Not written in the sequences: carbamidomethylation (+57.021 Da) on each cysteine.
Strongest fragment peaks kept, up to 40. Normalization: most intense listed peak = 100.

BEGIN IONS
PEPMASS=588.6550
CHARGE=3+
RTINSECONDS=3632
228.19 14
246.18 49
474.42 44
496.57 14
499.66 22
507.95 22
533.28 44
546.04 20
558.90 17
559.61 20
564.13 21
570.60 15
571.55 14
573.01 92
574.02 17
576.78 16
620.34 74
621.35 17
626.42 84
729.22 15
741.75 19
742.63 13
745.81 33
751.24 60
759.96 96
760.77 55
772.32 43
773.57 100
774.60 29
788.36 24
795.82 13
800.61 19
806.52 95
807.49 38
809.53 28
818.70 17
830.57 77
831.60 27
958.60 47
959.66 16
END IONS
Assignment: AGDRILFGKWSGTEVK [99%]
Modifications: none
Elemental formula: C80H126N22O23
Share of listed intensity explained: 72%
Species: Rhizobium leguminosarum
Neutral mass: 1762.943 Da
Residues the ladder does not order: A1-G2, R4-F7, G12-E14, V15-K16
Explained peaks:
  246.18 y2
  533.28 y5
  620.34 y6
  806.52 y7
  496.57 y9 2+
  507.95 y13 3+
  818.70 y14 2+
  546.04 y14 3+
  773.57 b7
  830.57 b8
  958.60 b9
  573.01 b10 2+
  759.96 b14 2+
  228.19 y2-H2O
  788.36 y7-H2O
  564.13 b10-H2O 2+
  800.61 b15-H2O 2+
  626.42 b6 or y11 2+
  809.53 b15 2+ or y14-H2O 2+
  621.35 y6 isotope
  774.60 b7 isotope
  807.49 y7 isotope
  831.60 b8 isotope
  959.66 b9 isotope

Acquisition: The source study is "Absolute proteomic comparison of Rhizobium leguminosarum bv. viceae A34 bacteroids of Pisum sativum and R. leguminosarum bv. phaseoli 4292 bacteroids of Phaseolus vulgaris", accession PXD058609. Sample conditions: material: root nodule bacteroids. Enzyme used for proteolysis: trypsin. Setup: LTQ Orbitrap, CID. Fragment tolerance: 0.5 m/z.